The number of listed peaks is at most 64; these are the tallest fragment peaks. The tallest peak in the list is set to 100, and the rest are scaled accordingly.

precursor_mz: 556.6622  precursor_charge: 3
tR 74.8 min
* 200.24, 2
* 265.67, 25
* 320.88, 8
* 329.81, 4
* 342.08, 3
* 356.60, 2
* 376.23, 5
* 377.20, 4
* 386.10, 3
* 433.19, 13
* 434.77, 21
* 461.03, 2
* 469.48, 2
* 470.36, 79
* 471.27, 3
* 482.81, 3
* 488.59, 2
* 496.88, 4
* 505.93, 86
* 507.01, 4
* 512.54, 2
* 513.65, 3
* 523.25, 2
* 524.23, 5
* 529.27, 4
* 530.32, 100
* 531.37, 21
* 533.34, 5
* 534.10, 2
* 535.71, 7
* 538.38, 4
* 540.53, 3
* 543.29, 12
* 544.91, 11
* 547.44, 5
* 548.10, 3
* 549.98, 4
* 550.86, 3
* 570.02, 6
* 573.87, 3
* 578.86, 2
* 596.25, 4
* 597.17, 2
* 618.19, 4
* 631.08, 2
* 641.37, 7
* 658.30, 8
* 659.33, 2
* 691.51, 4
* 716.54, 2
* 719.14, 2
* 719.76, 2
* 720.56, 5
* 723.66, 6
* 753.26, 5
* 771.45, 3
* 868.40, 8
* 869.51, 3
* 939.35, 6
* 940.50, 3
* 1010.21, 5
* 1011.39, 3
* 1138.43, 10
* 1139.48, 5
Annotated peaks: y1 376.23; y2 433.19; y3 530.32; y3++ 265.67; y4 658.30; b3 543.29; b5 753.26; b6 868.40; b6++ 434.77; b7 939.35; b7++ 470.36; b8++ 505.93; b9 1138.43; b4++ or y4-H2O++ 320.88; y3 isotope 531.37; y4 isotope 659.33; b6 isotope 869.51; b7 isotope 940.50; b9 isotope 1139.48
What it could be:
#1 [TMT6plex]-LAEPLDAAQPGK[TMT6plex] (confidence 99%)
PTMs: a TMT 6/10/11-plex tag on the N-terminus and a TMT 6/10/11-plex tag on K12
Formula: C69[13C]8H128N16[15N]2O22
Monoisotopic mass: 1666.9660 Da
Intensity explained: 72%
Bond coverage: 8 of 11
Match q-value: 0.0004
Protein match: Cytoplasmic aconitate hydratase (Aco1, P28271)
Specificity: one end was not made by the enzyme

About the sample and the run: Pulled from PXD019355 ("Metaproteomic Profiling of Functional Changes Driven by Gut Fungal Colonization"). The sample under study is from Mus musculus. Proteolysis was carried out with trypsin. The peptide ions were fragmented by CID; the mass spectrometer was Orbitrap Fusion Lumos. Expect fragment mass errors of up to 0.5 m/z.